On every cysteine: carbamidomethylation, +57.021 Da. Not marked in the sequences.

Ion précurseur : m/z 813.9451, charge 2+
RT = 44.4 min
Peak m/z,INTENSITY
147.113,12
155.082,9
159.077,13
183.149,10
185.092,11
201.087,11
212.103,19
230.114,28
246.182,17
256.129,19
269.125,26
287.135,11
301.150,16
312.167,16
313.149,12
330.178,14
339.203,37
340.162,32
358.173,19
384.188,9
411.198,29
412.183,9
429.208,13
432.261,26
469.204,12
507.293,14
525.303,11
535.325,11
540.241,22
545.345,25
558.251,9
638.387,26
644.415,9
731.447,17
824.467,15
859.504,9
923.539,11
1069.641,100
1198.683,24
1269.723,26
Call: GATGAAEPLQSVLWVK
ID confidence: 99%
Mods: none
Calculated monoisotopic mass: 1625.8777 Da
Precursor error: -1.3 ppm
Matched intensity: 81%
Backbone bonds with an ion: 12 of 15
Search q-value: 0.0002
Protein match: Ceramide kinase (CERK, Q8TCT0)
Species: Homo sapiens
Precursor neutral mass: 1625.876 Da
Peak identities: {"y9": 1069.641, "PLQ internal": 339.203, "b5-H2O": 340.162, "b6-H2O": 411.198, "b3": 230.114, "y3": 432.261, "y11": 1269.723, "b4-H2O": 269.125, "PLQSVL internal": 638.387, "y4": 545.345, "y10": 1198.683, "b7-H2O": 540.241, "b3-H2O": 212.103, "b5": 358.173, "y6": 731.447, "y2": 246.182, "ATGA internal": 301.150, "a5": 330.178, "b6": 429.208, "TG internal": 159.077, "y1": 147.113, "AE internal": 201.087, "b4": 287.135, "PLQSV internal": 525.303, "y9++": 535.325, "b7": 558.251, "y7": 859.504, "y5": 644.415}

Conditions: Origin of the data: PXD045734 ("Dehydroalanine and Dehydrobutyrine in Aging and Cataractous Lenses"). Origin (species): Homo sapiens. Sample conditions: material: lens fiber cells; extract: urea-insoluble fraction. Cleaved with trypsin. Instrument: Q Exactive (fragmentation by HCD).